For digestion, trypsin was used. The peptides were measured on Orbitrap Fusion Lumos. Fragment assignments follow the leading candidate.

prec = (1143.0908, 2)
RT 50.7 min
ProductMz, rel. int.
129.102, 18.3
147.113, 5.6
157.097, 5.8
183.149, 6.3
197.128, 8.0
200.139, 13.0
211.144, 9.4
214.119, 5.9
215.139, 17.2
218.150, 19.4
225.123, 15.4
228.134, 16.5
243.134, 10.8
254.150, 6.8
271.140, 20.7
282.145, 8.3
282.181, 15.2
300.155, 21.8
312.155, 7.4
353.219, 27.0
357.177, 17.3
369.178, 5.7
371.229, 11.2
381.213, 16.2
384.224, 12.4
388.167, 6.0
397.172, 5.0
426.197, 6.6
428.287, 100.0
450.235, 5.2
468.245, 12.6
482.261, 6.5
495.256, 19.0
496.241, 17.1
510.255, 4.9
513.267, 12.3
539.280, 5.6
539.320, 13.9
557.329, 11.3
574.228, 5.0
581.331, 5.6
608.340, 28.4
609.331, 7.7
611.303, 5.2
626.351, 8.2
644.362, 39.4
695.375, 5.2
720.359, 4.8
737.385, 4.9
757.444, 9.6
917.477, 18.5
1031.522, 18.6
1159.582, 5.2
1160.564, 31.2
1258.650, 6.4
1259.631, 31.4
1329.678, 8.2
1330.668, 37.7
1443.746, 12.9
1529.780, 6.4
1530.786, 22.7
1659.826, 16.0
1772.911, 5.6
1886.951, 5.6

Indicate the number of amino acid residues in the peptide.
Peptide length = 21 residues.

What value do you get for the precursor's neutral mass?
It is 2284.167 Da, since (m/z − 1.00728) × 2 gives that value.

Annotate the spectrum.
y1 at 147.113 | y2 at 218.150 | y4 at 428.287 | y5 at 557.329 | y6 at 644.362 | y7 at 757.444 | y8 at 917.477 | y9 at 1031.522 | y10 at 1160.564 | y11 at 1259.631 | y12 at 1330.668 | y13 at 1443.746 | y14 at 1530.786 | y15 at 1659.826 | y16 at 1772.911 | y17 at 1886.951 | b2 at 243.134 | b3 at 300.155 | b5 at 513.267 | b6 at 626.351 | y1-H2O at 129.102 | y2-H2O at 200.139 | y5-H2O at 539.320 | b2-H2O at 225.123 | b3-H2O at 282.145 | b4-H2O at 381.213 | b5-H2O at 495.256 | b5-NH3 at 496.241 | b6-H2O at 608.340 | b7-H2O at 737.385 | a2 at 215.139 | int(GV) at 157.097 | int(PL-CO) at 183.149 | int(PL) at 211.144 | int(VN) at 214.119 | int(NL) at 228.134 | int(GVN) at 271.140 | int(PLA) at 282.181 | int(NLE) at 357.177 | int(SLAV) at 371.229 | int(IGVN) at 384.224 | int(NC[Carbamidomethyl]I) at 388.167

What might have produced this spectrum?
1. EIGVNLESLAVQ[Deamidated]NC[Carbamidomethyl]ISEPLAK | strong

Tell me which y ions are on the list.
y1, y2, y4, y5, y6, y7, y8, y9, y10, y11, y12, y13, y14, y15, y16 and y17.